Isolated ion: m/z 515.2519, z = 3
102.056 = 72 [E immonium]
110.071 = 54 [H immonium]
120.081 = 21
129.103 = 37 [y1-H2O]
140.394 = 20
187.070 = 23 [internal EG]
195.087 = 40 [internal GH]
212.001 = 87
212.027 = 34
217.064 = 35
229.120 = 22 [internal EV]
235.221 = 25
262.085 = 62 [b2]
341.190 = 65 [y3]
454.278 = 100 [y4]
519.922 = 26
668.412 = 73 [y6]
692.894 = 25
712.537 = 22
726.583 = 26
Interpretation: M[+15.9949]NAEGEVETILGHK 0.90
Mods: oxidation on M1
Monoisotopic mass: 1542.7348 Da
Error: -0.6 ppm
Share of listed intensity explained: 63%
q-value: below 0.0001
Order taken from the database: M1-N2, A3-E8, T9-I10, G12-K14

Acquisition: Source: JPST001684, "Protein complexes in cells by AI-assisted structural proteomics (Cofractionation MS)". The material is from Bacillus subtilis subsp. subtilis str. 168. Conditions of this sample: strain: 168. enzyme=trypsin. Run on Q Exactive.